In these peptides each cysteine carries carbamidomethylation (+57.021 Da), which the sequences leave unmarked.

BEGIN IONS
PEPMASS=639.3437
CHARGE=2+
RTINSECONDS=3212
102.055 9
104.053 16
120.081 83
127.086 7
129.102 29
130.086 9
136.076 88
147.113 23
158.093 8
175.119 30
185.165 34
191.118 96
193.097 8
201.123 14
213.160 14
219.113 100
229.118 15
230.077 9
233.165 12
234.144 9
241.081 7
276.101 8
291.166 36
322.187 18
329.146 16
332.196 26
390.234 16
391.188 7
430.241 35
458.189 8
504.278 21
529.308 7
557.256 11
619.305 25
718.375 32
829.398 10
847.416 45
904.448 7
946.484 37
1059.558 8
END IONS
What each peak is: 147.113 [y1] | 234.144 [y2] | 291.166 [y3] | 390.234 [y4] | 504.278 [y5] | 619.305 [y6] | 718.375 [y7] | 847.416 [y8] | 946.484 [y9] | 219.113 [b2] | 332.196 [b3] | 129.102 [y1-H2O] | 130.086 [y1-NH3] | 829.398 [y8-H2O] | 191.118 [a2] | 185.165 [int(IV-CO)] | 201.123 [int(VE-CO)] | 213.160 [int(IV)] | 229.118 [int(VE)] | 230.077 [int(DN)] | 329.146 [int(VDN)] | 458.189 [int(EVDN)] | 102.055 [immonium E] | 120.081 [immonium F]
Assignment: AFIVEVDNVGSK, 99%
Mods: none
Elemental formula: C57H92N14O19
Theoretical neutral mass: 1276.6663 Da
Explained intensity: 72%
Backbone bonds with an ion: 10 of 11
Organism: Phaeodactylum tricornutum
Observed mass: 1276.673 Da
Order not fixed by the main ion series: A1-F2

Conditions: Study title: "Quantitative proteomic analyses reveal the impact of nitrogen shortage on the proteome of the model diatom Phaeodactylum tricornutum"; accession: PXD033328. organism=Phaeodactylum tricornutum. The study provides a reference proteome of the model diatom Phaeodactylum tricornutum under nitrogen shortage. Cells were grown for 7 days in triplicate flasks in nitrogen-rich (10N10P) or nitrate-free (00N10P) artificial seawater medium, and proteomes were compared by label-free quantitative proteomics. Conditions of this sample: strain: Pt1 CCMP2561; material: cells; time: 7 days. The protease here was trypsin. Measured on Q Exactive HF (HCD).